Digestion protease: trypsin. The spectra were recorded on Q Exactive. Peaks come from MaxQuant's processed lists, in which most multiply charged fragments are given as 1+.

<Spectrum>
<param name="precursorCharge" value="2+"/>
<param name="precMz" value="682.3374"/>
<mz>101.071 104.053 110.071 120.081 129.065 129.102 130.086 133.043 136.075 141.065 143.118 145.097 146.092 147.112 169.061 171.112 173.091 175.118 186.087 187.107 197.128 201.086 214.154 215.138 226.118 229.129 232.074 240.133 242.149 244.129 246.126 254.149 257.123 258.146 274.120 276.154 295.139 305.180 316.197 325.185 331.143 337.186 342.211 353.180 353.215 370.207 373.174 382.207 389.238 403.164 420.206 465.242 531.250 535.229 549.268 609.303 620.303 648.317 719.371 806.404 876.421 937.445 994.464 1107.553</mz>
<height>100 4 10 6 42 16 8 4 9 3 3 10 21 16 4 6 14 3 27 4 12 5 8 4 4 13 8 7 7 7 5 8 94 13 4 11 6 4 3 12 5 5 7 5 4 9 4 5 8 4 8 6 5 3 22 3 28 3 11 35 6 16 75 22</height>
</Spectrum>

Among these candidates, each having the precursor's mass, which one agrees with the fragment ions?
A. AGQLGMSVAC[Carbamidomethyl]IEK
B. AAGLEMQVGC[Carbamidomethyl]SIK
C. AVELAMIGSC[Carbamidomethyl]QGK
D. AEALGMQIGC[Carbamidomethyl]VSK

Result: A, AGQLGMSVAC[Carbamidomethyl]IEK. Counting the matched b and y ions gives 13 for A, 1 for B, 2 for C and 2 for D.

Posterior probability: 0.99
Annotated peaks: 147.112 is y1 +K, 276.154 is y2 +E, 389.238 is y3 +I, 549.268 is y4 +C[Carbamidomethyl], 620.303 is y5 +A, 719.371 is y6 +V, 806.404 is y7 +S, 937.445 is y8 +M, 994.464 is y9 +G, 1107.553 is y10 +L, 129.065 is b2 +AG, 257.123 is b3 +Q, 370.207 is b4 +L, 129.102 is y1-H2O, 130.086 is y1-NH3, 258.146 is y2-H2O, 609.303 is y11-H2O++, 353.180 is b4-NH3, 101.071 is a2, 229.129 is a3, 342.211 is a4, 143.118 is internal-LG-CO, 171.112 is internal-LG, 186.087 is internal-GQ, 187.107 is internal-SV, 214.154 is internal-QL-CO, 232.074 is internal-AC[Carbamidomethyl], 242.149 is internal-QL, 246.126 is internal-C[Carbamidomethyl]I-CO, 274.120 is internal-C[Carbamidomethyl]I, 331.143 is internal-VAC[Carbamidomethyl], 403.164 is internal-C[Carbamidomethyl]IE, 104.053 is M immonium, 133.043 is C(cam) immonium